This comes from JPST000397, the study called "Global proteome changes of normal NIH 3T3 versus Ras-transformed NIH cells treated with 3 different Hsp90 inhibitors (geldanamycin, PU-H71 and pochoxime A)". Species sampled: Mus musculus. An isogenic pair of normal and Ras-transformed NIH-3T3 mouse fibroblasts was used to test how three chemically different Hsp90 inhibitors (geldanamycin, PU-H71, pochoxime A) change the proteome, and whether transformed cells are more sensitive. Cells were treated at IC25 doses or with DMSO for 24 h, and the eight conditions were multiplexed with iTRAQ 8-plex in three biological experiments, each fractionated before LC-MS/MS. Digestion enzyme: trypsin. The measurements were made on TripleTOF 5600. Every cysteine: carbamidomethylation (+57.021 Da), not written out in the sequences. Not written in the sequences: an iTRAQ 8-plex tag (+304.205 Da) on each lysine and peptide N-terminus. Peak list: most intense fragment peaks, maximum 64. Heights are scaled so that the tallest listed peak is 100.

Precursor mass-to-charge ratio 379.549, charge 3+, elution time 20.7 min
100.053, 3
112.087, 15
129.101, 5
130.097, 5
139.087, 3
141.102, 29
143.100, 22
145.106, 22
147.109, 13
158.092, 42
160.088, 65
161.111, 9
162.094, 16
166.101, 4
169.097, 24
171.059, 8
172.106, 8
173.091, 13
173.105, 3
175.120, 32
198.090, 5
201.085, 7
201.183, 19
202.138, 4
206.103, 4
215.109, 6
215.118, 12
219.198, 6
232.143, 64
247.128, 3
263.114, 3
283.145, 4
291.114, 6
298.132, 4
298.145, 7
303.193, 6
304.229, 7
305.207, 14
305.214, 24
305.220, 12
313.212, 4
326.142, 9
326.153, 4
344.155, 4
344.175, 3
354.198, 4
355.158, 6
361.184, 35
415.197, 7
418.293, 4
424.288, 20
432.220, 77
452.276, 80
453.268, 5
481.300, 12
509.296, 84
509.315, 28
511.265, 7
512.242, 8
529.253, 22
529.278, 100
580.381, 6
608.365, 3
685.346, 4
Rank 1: FGVPAEGR, probability 99%
Modifications: only the fixed ones | Molecular formula: C44[13C]7H81N14[15N]O14 | Intensity explained: 63% | Protein: Heat shock protein beta-8 (Hspb8, Q9JK92) | Residues: 79-86 | Taxon: Mus musculus | Precursor neutral mass: 1135.625 Da | Order not shown by the fragments: none
Identified fragments:
112.09 imm R-NH3
141.10 internal-PA-CO
158.09 y1-NH3
169.10 internal-PA
173.09 internal-AE-CO
175.12 y1
201.09 internal-AE
232.14 y2
305.21 tag ion
344.16 y3-NH3
361.18 y3
415.20 y4-NH3
424.29 a1
432.22 y4
452.28 b1
481.30 a2
509.30 b2
511.27 y5-H2O
512.24 y5-NH3
529.28 y5
580.38 a3
608.37 b3